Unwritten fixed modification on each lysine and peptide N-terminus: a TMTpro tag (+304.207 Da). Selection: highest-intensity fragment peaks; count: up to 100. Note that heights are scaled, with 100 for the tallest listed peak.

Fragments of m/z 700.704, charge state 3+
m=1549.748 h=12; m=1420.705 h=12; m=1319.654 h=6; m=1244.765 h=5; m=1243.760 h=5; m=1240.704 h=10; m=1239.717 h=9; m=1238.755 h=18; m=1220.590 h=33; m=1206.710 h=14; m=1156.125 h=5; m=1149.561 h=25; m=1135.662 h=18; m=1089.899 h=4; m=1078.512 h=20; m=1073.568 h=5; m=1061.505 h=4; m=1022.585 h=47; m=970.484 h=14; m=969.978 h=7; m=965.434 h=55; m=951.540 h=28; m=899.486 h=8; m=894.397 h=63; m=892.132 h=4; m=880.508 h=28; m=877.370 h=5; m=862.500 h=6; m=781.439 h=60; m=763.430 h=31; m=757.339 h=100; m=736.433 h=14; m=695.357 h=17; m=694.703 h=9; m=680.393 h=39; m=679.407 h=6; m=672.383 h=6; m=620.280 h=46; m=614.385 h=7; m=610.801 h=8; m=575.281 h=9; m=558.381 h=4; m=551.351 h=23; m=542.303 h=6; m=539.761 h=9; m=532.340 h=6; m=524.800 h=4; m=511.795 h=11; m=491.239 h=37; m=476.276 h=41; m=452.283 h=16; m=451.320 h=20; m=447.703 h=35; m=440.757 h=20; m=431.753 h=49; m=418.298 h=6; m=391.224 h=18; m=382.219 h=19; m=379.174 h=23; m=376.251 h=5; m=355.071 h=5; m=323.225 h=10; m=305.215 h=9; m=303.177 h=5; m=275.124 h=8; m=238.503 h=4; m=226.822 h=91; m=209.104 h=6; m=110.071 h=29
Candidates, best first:
1) FVETVAALAHHEGMGAR (firm, 99%)
Intensity explained: 65% | Cleavages seen: 13 of 16 | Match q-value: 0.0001 | Precursor neutral mass: 2099.090 Da | Order not shown by the fragments: G13-M14, G15-R17
Fragment assignments:
ion	m/z
imm H	110.071
int. AH	209.104
int. HH	275.124
y3	303.177
tag ion	305.215
y7^2	379.174
y8^2	447.703
b1	452.283
y5	491.239
y10^2	539.761
b2	551.351
y11^2	575.281
y12^2	610.801
y6	620.280
b10^2	672.383
b3	680.393
precursor-H2O^3	694.703
y7	757.339
b4-H2O	763.430
b4	781.439
b5-H2O	862.500
y8-NH3	877.370
b5	880.508
y8	894.397
b6	951.540
y9	965.434
b7	1022.585
y10	1078.512
b8	1135.662
y11	1149.561
b9	1206.710
y12	1220.590
y13	1319.654
y14	1420.705
y15	1549.748

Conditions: Protease: trypsin. These spectra were measured on Orbitrap Fusion Lumos.